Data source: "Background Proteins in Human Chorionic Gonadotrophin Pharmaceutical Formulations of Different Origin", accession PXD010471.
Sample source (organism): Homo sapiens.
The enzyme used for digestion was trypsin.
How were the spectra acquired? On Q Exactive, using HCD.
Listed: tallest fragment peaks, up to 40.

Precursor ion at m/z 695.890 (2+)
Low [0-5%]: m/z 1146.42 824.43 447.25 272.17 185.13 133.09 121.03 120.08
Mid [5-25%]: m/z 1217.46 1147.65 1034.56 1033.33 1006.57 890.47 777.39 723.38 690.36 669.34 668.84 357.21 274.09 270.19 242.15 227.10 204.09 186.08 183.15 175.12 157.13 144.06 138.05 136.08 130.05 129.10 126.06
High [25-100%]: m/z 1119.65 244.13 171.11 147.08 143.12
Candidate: RLPGPSDTPILPQ (0.99)
Elemental formula: C62H103N17O19
Calculated mass: 1389.7616 Da
Share of listed intensity explained: 49%
Cleavages seen: 6 of 12
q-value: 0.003
Measured neutral mass: 1389.765 Da
Ion assignments: {"130.05": "y1-NH3", "147.08": "y1", "227.10": "y2-NH3", "244.13": "y2", "270.19": "b2", "357.21": "y3", "723.38": "b7", "824.43": "b8", "1006.57": "a10", "1034.56": "b10", "1119.65": "a11", "1147.65": "b11"}